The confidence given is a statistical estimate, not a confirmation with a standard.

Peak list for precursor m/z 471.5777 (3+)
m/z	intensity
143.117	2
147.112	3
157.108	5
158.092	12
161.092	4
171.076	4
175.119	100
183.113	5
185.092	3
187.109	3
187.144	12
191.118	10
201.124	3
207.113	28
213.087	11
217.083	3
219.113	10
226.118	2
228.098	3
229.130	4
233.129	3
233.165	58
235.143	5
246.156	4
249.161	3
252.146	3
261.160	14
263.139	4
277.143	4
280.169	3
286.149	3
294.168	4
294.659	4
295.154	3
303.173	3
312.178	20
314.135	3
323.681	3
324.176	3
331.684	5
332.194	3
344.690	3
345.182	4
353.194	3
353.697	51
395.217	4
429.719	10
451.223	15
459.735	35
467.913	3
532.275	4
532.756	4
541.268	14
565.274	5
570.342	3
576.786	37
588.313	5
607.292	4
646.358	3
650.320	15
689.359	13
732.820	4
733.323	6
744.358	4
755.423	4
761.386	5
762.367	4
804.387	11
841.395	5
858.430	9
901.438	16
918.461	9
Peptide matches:
* LFAYPDTHRHR - very strong
Mods: none
Chemical formula: C64H93N21O16
Matched intensity: 74%
Cleavages seen: 8 of 10
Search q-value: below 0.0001
Precursor neutral mass: 1411.711 Da
Order taken from the database: P5-D6, H8-R9
Annotation: 157.108 y(1)-H2O; 158.092 y(1)-NH3; 175.119 y(1); 185.092 int(PD-CO); 191.118 int(FA-CO); 213.087 int(PD); 217.083 int(DT); 219.113 int(FA); 233.165 a(2); 261.160 b(2); 294.168 y(2)-H2O; 294.659 y(4)-NH3^2; 295.154 y(2)-NH3; 303.173 y(4)^2; 312.178 y(2); 314.135 int(PDT); 332.194 b(3); 344.690 y(5)-H2O^2; 345.182 y(5)-NH3^2; 353.697 y(5)^2; 395.217 int(THR); 451.223 y(7)-NH3^2; 459.735 y(7)^2; 532.275 int(THRH); 532.756 y(8)-NH3^2; 541.268 y(8)^2; 576.786 y(9)^2; 588.313 y(4)-NH3; 607.292 int(PDTHR); 650.320 y(10)^2; 689.359 y(5)-NH3; 744.358 int(PDTHRH); 804.387 y(6)-NH3; 901.438 y(7)-NH3; 918.461 y(7)

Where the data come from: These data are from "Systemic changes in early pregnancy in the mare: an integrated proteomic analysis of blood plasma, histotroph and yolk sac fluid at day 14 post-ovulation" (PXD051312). Organism of origin: Equus caballus. Proteolytic enzyme: trypsin. The peptide ions were fragmented by HCD.